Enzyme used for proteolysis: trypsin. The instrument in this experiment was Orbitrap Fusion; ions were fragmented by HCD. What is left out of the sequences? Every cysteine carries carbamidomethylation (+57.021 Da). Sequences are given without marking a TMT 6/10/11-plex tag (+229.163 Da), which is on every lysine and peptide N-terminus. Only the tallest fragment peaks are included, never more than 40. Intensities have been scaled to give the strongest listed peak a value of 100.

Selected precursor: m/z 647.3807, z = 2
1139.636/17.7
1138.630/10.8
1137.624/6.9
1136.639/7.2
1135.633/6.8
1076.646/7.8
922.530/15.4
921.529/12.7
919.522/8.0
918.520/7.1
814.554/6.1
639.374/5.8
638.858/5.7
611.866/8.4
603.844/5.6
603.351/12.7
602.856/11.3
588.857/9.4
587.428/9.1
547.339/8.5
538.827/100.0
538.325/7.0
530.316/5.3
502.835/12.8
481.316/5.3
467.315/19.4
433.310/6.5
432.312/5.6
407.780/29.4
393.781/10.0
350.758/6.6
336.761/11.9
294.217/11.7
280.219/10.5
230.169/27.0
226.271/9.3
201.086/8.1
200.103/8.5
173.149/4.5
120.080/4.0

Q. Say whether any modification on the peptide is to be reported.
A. No modifications to list.

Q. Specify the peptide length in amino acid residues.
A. A total of 7 residues.

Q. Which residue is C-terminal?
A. Alanine, i.e. A.

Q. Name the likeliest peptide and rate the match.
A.
1) KLNFDQA 90%

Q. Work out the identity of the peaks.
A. 120.080: immonium F; 200.103: y2-H2O; 201.086: y2-NH3; 230.169: cleaved tag; 481.316: b4^2+; 530.316: b5-NH3^2+; 538.827: b5^2+; 587.428: b1; 602.856: b6^2+; 814.554: b3; 1076.646: b5